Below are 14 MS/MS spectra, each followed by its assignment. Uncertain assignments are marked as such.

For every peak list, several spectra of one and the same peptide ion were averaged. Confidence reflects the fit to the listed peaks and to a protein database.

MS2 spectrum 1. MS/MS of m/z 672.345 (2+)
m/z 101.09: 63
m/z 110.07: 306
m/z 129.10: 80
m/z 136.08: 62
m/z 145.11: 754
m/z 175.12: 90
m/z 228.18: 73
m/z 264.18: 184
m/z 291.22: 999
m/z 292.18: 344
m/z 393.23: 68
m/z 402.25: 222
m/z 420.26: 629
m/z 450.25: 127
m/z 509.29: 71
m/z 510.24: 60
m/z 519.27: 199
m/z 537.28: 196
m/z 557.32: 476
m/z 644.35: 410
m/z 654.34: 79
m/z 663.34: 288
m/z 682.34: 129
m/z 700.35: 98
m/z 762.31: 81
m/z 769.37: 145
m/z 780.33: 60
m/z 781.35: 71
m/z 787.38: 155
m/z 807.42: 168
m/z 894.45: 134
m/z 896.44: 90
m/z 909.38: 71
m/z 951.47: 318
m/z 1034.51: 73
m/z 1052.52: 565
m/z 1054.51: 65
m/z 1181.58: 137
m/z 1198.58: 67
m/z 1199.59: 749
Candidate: (+144.10)-FTGSYSHEK(+144.10) (99%)
Explained peaks: 110.07 H immonium, 136.08 Y immonium, 145.11 tag ion, 264.18 a1+, 291.22 y1+, 292.18 b1+, 393.23 b2+, 402.25 y2-H2O+, 420.26 y2+, 450.25 b3+, 509.29 a4+, 519.27 b4-H2O+, 537.28 b4+, 557.32 y3+, 644.35 y4+, 663.34 prec-H2O++, 682.34 b5-H2O+, 700.35 b5+, 769.37 b6-H2O+, 787.38 b6+, 807.42 y5+, 894.45 y6+, 951.47 y7+, 1034.51 y8-H2O+, 1052.52 y8+

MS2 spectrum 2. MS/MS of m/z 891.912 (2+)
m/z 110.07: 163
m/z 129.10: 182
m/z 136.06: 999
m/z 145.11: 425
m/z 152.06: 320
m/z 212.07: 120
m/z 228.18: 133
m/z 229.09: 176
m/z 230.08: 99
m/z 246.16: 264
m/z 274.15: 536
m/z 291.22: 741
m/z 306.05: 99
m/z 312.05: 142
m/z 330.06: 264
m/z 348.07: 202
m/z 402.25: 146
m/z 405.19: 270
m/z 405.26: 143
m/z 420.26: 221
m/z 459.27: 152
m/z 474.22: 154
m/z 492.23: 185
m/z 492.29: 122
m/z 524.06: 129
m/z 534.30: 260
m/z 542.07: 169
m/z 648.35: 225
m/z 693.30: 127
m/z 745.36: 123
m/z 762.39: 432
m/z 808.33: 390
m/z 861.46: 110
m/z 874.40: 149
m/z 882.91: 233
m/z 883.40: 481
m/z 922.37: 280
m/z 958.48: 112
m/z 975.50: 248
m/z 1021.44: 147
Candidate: (+144.10)-EMSSNDNVNNNEK(+144.10) (99%)
Explained peaks: 145.11 tag ion, 229.09 internal-NN, 230.08 internal-ND, 246.16 a1+, 274.15 b1+, 291.22 y1+, 402.25 y2-H2O+, 405.19 b2+, 420.26 y2+, 474.22 b3-H2O+, 492.23 b3+, 534.30 y3+, 648.35 y4+, 693.30 b5+, 745.36 y5-NH3+, 762.39 y5+, 808.33 b6+, 861.46 y6+, 882.91 prec-H2O++, 883.40 prec-NH3++, 922.37 b7+, 958.48 y7-NH3+, 975.50 y7+, 1021.44 b8+

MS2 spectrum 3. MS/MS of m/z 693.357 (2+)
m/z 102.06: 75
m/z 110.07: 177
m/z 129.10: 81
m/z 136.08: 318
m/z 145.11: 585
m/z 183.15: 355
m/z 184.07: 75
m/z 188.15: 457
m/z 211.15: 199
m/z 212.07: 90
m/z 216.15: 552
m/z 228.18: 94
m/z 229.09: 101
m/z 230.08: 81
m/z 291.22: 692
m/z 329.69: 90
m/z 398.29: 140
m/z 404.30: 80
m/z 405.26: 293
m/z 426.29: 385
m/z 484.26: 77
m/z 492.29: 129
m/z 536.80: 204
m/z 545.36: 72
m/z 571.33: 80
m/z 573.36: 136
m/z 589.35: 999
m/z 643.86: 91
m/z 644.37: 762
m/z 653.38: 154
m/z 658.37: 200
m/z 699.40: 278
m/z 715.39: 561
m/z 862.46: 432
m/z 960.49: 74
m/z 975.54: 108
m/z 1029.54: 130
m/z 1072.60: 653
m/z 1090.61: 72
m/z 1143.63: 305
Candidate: (+144.10)-APIFGS(+79.97)PSNK(+144.10) (99%)
Explained peaks: 145.11 tag ion, 183.15 internal-PI-CO, 188.15 a1+, 211.15 internal-PI, 216.15 b1+, 291.22 y1+, 329.69 y5-H3PO4++, 398.29 a3+, 405.26 y2+, 426.29 b3+, 492.29 y3+, 536.80 y9-H3PO4++, 545.36 a4+, 571.33 y4-H2O+, 573.36 b4+, 589.35 y4+, 644.37 prec-H3PO4++, 658.37 y5-H3PO4+, 699.40 b6-H3PO4+, 715.39 y6-H3PO4+, 862.46 y7-H3PO4+, 975.54 y8-H3PO4+, 1072.60 y9-H3PO4+

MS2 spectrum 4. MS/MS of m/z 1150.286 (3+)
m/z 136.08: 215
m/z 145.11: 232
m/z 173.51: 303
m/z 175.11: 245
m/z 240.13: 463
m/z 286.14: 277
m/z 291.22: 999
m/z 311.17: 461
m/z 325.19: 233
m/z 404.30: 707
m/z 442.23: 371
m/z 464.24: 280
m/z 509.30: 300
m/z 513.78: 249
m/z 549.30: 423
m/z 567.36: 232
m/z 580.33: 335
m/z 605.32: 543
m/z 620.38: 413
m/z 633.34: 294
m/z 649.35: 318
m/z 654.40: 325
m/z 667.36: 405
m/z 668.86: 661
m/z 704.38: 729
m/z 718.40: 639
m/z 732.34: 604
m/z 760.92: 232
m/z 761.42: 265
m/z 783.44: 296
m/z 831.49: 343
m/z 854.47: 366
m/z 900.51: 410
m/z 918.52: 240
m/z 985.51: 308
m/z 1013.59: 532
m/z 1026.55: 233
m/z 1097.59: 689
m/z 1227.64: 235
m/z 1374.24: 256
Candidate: (+144.10)-AFGNALLSIPINLC(+57.02)NNM(+15.99)GLNSIDIISEIK(+144.10) (90%)
Explained peaks: 145.11 tag ion, 291.22 y1+, 325.19 internal-PIN, 404.30 y2+, 605.32 b5+, 620.38 y4+, 718.40 b6+, 831.49 b7+, 900.51 b8-H2O+, 918.52 b8+, 1013.59 b9-H2O+

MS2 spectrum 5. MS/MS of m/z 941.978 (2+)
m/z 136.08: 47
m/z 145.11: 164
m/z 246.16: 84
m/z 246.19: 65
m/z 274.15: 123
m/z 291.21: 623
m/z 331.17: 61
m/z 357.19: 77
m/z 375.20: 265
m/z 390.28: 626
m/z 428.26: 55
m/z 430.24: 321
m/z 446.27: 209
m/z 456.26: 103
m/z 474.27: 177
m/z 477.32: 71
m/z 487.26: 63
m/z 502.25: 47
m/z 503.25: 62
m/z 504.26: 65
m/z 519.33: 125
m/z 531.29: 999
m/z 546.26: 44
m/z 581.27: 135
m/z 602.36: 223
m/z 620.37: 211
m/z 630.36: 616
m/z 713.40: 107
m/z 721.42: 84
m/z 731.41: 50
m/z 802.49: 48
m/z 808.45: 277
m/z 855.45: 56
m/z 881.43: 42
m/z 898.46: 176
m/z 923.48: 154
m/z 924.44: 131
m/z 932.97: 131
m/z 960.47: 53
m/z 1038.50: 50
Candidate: (+144.10)-ETVGVTNDDSTTEVK(+144.10) (99%)
Explained peaks: 145.11 tag ion, 246.16 a1+, 274.15 b1+, 291.21 y1+, 357.19 b2-H2O+, 375.20 b2+, 390.28 y2+, 446.27 a3+, 456.26 b3-H2O+, 474.27 b3+, 519.33 y3+, 531.29 b4+, 602.36 y4-H2O+, 620.37 y4+, 630.36 b5+, 713.40 b6-H2O+, 721.42 y5+, 731.41 b6+, 808.45 y6+, 923.48 y7+, 932.97 prec-H2O++, 960.47 b8+, 1038.50 y8+

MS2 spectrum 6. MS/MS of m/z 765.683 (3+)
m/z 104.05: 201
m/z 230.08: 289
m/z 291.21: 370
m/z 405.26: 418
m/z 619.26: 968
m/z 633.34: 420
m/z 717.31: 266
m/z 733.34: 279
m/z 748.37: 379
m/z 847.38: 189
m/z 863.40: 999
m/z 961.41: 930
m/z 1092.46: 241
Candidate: (+144.10)-DMNNINDMNNINDNNNK(+144.10) (90%)
Explained peaks: 104.05 M immonium, 230.08 internal-ND, 291.21 y1+, 405.26 y2+, 619.26 b4+, 633.34 y4+, 748.37 y5+, 961.41 b7+, 1092.46 b8+

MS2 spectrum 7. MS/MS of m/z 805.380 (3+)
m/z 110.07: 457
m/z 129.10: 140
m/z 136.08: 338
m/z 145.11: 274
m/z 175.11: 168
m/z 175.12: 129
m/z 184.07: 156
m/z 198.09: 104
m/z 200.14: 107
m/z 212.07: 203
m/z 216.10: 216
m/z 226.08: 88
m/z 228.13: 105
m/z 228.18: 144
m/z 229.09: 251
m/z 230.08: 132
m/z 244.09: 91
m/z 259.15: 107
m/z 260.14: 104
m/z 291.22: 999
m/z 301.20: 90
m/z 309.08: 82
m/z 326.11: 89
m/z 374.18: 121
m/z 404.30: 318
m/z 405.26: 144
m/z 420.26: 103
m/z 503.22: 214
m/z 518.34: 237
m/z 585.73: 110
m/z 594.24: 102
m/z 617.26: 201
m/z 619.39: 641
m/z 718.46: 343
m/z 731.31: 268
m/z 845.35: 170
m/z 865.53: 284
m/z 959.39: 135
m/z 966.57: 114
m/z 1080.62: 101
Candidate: (+144.10)-DNENNNNNNM(+15.99)NTFVTNIK(+144.10) (99%)
Explained peaks: 145.11 tag ion, 198.09 internal-NT-H2O, 200.14 internal-NI-CO, 216.10 internal-NT, 226.08 internal-NE-H2O, 228.13 internal-NI, 229.09 internal-NN, 244.09 internal-NE, 260.14 b1+, 291.22 y1+, 374.18 b2+, 404.30 y2+, 503.22 b3+, 518.34 y3+, 617.26 b4+, 619.39 y4+, 718.46 y5+, 731.31 b5+, 845.35 b6+, 865.53 y6+, 959.39 b7+, 966.57 y7+, 1080.62 y8+

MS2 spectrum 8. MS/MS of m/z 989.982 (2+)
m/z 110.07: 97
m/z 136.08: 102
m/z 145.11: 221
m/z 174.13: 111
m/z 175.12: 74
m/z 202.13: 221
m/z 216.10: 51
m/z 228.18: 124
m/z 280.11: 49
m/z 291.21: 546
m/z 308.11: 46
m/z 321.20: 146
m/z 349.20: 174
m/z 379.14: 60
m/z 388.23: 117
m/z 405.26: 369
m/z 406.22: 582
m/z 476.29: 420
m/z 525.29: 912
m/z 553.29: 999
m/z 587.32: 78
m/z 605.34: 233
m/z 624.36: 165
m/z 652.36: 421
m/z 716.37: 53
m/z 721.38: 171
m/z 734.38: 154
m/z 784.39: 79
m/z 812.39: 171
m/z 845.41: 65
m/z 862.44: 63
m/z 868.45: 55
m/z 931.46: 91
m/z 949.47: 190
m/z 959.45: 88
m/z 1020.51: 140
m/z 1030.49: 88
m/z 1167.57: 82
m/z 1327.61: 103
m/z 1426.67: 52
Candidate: (+144.10)-GFGFVC(+57.02)FASQEEANK(+144.10) (99%)
Explained peaks: 145.11 tag ion, 174.13 a1+, 202.13 b1+, 216.10 internal-SQ, 280.11 internal-C(+57.02)F-CO, 291.21 y1+, 308.11 internal-C(+57.02)F, 321.20 a2+, 349.20 b2+, 379.14 internal-C(+57.02)FA, 388.23 y2-NH3+, 405.26 y2+, 406.22 b3+, 476.29 y3+, 525.29 a4+, 553.29 b4+, 587.32 y4-H2O+, 605.34 y4+, 624.36 a5+, 652.36 b5+, 716.37 y5-H2O+, 734.38 y5+, 784.39 a6+, 812.39 b6+, 845.41 y6-NH3+, 862.44 y6+, 931.46 y7-H2O+, 949.47 y7+, 959.45 b7+, 1020.51 y8+, 1030.49 b8+, 1167.57 y9+, 1327.61 y10+, 1426.67 y11+

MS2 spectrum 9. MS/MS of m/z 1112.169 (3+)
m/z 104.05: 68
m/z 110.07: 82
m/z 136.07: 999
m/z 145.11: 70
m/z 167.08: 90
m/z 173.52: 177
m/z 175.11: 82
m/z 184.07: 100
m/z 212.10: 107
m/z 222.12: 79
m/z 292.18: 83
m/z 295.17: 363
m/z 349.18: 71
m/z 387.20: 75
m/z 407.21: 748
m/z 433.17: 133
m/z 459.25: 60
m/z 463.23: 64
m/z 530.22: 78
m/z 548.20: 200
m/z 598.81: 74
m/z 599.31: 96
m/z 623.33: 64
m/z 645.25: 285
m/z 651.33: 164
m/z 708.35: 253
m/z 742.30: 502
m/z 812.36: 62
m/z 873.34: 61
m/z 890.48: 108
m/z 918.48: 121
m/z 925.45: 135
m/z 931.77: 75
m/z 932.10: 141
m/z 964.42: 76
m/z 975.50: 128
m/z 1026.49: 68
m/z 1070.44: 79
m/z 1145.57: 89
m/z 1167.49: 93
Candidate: (+144.10)-FDPFGPIGTS(+79.97)PPGPNPDHLPPPGYDDMYL (80%); (+144.10)-FDPFGPIGT(+79.97)SPPGPNPDHLPPPGYDDMYL (10%)
Too few site-determining ions to place the modification firmly.
Explained peaks (best match): 104.05 M immonium, 110.07 H immonium, 136.07 Y immonium, 145.11 tag ion, 212.10 internal-PN, 292.18 b1+, 295.17 y2+, 349.18 internal-PPGP, 407.21 b2+, 433.17 internal-PGYD, 463.23 internal-PDHL, 530.22 internal-PPGYD, 548.20 internal-PGYDD, 623.33 a4+, 645.25 internal-PPGYDD, 651.33 b4+, 708.35 b5+, 890.48 a7+, 918.48 b7+, 975.50 b8+, 1070.44 y9+, 1145.57 b10-H3PO4+, 1167.49 y10+

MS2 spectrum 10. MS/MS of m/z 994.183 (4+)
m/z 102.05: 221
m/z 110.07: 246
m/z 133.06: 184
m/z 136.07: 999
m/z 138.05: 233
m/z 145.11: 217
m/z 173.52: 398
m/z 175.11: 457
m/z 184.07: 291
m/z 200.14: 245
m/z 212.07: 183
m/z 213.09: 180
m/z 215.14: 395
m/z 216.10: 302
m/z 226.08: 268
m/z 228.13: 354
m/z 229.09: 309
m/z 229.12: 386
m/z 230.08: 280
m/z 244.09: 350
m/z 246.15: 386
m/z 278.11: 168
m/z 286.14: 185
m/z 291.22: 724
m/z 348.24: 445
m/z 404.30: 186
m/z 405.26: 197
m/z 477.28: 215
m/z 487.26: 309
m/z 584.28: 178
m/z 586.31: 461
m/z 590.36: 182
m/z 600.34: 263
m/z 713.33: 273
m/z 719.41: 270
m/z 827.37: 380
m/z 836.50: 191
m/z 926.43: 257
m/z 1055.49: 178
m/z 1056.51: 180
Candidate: (+144.10)-EYFENVQEMDVNNEENY(+79.97)IGPDEGSEVELEGK(+144.10) (75%); (+144.10)-EYFENVQEMDVNNEENYIGPDEGS(+79.97)EVELEGK(+144.10) (15%)
Too few site-determining ions to place the modification firmly.
Explained peaks (best match): 102.05 E immonium, 136.07 Y immonium, 145.11 tag ion, 291.22 y1+, 348.24 y2+, 477.28 y3+, 584.28 b3+, 590.36 y4+, 713.33 b4+, 719.41 y5+, 827.37 b5+, 926.43 b6+

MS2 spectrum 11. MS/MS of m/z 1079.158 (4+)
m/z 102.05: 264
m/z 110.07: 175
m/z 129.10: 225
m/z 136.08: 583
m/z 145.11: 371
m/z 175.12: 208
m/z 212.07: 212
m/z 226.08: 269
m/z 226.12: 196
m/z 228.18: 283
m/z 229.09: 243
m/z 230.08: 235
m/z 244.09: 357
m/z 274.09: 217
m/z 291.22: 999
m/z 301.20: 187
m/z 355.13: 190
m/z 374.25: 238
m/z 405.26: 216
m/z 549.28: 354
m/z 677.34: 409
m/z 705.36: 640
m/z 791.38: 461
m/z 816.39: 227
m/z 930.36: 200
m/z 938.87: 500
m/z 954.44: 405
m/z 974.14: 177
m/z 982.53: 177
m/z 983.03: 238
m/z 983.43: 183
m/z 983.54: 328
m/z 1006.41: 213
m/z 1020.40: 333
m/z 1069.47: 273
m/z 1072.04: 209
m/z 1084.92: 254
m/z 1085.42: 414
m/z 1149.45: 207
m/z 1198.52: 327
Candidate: (+144.10)-FEQQNYDESYM(+15.99)DDDYEQNEEFNDNNQS(+79.97)EDM(+15.99)K(+144.10) (35%); (+144.10)-FEQQNYDES(+79.97)YM(+15.99)DDDYEQNEEFNDNNQSEDM(+15.99)K(+144.10) (10%); (+144.10)-FEQQNYDESY(+79.97)M(+15.99)DDDYEQNEEFNDNNQSEDM(+15.99)K(+144.10) (5%); (+144.10)-FEQQNYDESYM(+15.99)DDDY(+79.97)EQNEEFNDNNQSEDM(+15.99)K(+144.10) (5%); another sequence or form (45%)
Too few site-determining ions to place the modification firmly.
Explained peaks (best match): 102.05 E immonium, 136.08 Y immonium, 145.11 tag ion, 291.22 y1+, 374.25 y2-CH4SO+, 549.28 b3+, 677.34 b4+, 791.38 b5+, 954.44 b6+, 1069.47 b7+, 1198.52 b8+

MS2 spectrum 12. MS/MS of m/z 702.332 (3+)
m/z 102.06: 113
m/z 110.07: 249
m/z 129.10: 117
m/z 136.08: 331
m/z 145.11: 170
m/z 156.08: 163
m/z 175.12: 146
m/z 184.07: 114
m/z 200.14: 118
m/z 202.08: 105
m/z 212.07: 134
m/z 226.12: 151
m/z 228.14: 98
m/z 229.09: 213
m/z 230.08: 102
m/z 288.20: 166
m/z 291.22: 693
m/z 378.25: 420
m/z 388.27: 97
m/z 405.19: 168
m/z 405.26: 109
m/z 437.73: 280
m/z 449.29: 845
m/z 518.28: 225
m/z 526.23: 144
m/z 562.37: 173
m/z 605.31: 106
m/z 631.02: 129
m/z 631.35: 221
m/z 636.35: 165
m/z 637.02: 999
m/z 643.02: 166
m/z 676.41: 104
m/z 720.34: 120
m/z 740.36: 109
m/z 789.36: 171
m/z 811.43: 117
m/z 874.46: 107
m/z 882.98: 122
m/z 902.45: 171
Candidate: (+144.10)-EMLSDS(+79.97)LNNSNNIASK(+144.10) (85%); (+144.10)-EMLSDSLNNS(+79.97)NNIASK(+144.10) (10%)
Too few site-determining ions to place the modification firmly.
Explained peaks (best match): 102.06 E immonium, 145.11 tag ion, 291.22 y1+, 378.25 y2+, 405.19 b2+, 449.29 y3+, 518.28 b3+, 562.37 y4+, 605.31 b4+, 676.41 y5+, 720.34 b5+, 789.36 b6-H3PO4+, 902.45 b7-H3PO4+

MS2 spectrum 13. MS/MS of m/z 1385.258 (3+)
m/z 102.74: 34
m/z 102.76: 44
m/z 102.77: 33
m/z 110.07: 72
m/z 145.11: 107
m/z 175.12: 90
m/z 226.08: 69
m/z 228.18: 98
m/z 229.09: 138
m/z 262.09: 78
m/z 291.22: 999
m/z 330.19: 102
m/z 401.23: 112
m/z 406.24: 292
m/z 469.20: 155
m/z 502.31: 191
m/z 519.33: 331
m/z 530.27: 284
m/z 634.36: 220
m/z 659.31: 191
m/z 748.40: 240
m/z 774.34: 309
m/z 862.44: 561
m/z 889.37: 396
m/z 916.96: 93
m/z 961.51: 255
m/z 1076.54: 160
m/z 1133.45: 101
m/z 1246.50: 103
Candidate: (+144.10)-GAGAEEDDENNSNLDNTNNENNINM(+15.99)NNDVNNDLDK(+144.10) (90%)
Explained peaks: 145.11 tag ion, 229.09 internal-NN, 262.09 internal-NM(+15.99), 291.22 y1+, 330.19 b3+, 401.23 b4+, 406.24 y2+, 519.33 y3+, 530.27 b5+, 634.36 y4+, 659.31 b6+, 748.40 y5+, 774.34 b7+, 862.44 y6+, 889.37 b8+, 961.51 y7+, 1076.54 y8+, 1246.50 b11+

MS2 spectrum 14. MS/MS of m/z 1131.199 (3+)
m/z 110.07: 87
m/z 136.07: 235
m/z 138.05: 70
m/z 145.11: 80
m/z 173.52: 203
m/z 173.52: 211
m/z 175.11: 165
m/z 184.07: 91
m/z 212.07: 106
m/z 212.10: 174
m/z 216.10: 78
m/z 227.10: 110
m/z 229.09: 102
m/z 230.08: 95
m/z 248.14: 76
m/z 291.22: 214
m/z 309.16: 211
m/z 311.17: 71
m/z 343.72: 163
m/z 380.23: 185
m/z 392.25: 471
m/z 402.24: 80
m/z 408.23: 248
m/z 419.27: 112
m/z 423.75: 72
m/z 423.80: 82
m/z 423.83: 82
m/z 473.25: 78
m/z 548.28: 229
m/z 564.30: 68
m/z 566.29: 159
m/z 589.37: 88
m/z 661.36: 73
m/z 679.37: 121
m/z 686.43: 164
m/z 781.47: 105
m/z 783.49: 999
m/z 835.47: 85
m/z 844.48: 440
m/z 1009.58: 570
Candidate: (+144.10)-DVNS(+79.97)NTLDDDDFEPPNVGTIPEPPGIQK(+144.10) (55%); (+144.10)-DVNSNT(+79.97)LDDDDFEPPNVGTIPEPPGIQK(+144.10) (35%)
Too few site-determining ions to place the modification firmly.
Explained peaks (best match): 145.11 tag ion, 212.10 internal-PN, 216.10 internal-NT, 227.10 internal-EP, 291.22 y1+, 309.16 internal-PPN, 311.17 internal-PNV, 343.72 y5++, 392.25 y6++, 402.24 y2-NH3+, 408.23 internal-PPNV, 419.27 y2+, 473.25 b3+, 566.29 internal-PPNVGT, 589.37 y4+, 686.43 y5+, 783.49 y6+, 835.47 y15-H2O++, 844.48 y15++, 1009.58 y8+

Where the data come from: organism=Plasmodium falciparum. Precursors were fragmented using HCD.